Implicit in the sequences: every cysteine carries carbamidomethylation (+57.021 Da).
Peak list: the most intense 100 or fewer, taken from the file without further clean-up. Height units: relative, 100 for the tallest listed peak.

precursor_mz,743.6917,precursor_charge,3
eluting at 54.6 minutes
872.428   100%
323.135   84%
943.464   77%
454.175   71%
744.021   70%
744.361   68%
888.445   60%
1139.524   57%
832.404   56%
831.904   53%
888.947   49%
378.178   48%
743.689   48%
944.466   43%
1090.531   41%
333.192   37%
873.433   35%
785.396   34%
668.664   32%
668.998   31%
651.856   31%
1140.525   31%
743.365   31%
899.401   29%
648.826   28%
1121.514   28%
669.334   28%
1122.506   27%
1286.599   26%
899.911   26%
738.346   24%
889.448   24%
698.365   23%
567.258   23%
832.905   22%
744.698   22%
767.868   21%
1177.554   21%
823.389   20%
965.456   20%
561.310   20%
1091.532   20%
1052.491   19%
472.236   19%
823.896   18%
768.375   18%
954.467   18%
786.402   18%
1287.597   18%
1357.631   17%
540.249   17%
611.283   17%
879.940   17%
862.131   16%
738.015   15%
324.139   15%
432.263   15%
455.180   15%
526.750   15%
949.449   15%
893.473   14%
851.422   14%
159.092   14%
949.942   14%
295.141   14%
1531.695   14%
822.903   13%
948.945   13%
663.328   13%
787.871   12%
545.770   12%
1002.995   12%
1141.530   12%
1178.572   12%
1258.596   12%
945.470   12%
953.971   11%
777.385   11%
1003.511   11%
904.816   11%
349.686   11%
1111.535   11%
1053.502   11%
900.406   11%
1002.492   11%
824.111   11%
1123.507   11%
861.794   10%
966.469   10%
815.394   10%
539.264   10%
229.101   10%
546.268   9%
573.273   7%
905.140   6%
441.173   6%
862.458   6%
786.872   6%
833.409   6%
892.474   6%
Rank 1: (-17.03)-QNPMIQRNSSFASSHEVWK (confident, 99%)
Error: +4.5 ppm
Intensity explained: 83%
Bonds covered: 16 of 18
Source protein: DNA-directed RNA polymerase III subunit RPC6 (POLR3F, Q9H1D9)
Location: 200-218
Stretches of unproven order: Q1-N2, W18-K19
Marked peaks:
159.09 W immonium
229.10 internal PM
295.14 a3
323.14 b3
324.14 b3 iso1
333.19 y2
349.69 y5++
432.26 y3
441.17 internal SSHE
454.18 b4
455.18 b4 iso1
472.24 y8++
526.75 b9++
539.26 a5
545.77 y9++
546.27 y9++ iso1
561.31 y4
567.26 b5
668.66 y17+++
669.00 y17+++ iso1
669.33 y17+++ iso2
698.37 y5
738.02 precursor-NH3+++
738.35 precursor-NH3+++ iso1
743.69 precursor+++
744.02 precursor+++ iso1
744.36 precursor+++ iso2
744.70 precursor+++ iso3
767.87 y13++
768.38 y13++ iso1
785.40 y6
786.40 y6 iso1
822.90 y14-H2O++
823.39 y14-NH3++
823.90 y14-NH3++ iso1
831.90 y14++
832.40 y14++ iso1
832.91 y14++ iso2
833.41 y14++ iso3
851.42 b7
872.43 y7
873.43 y7 iso1
879.94 y15-NH3++
888.45 y15++
888.95 y15++ iso1
889.45 y15++ iso2
899.40 b16++
899.91 b16++ iso1
900.41 b16++ iso2
943.46 y8
944.47 y8 iso1
945.47 y8 iso2
948.95 b17++
949.45 b17++ iso1
953.97 y16++
954.47 y16++ iso1
965.46 b8
1002.49 y17++
1003.00 y17++ iso1
1052.49 b9
1053.50 b9 iso1
1090.53 y9
1091.53 y9 iso1
1111.54 a10
1121.51 b10-H2O
1139.52 b10
1140.53 b10 iso1
1141.53 b10 iso2
1177.55 y10
1258.60 a11
1286.60 b11
1287.60 b11 iso1
1357.63 b12
1531.70 b14

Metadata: Source organism: Homo sapiens. Sample conditions: strain: U2OS; treatment: untreated; time: 0 h; extract: His10-SUMO-2 conjugate purification (denaturing). Digestion of the proteins employed trypsin. Fragmented by HCD.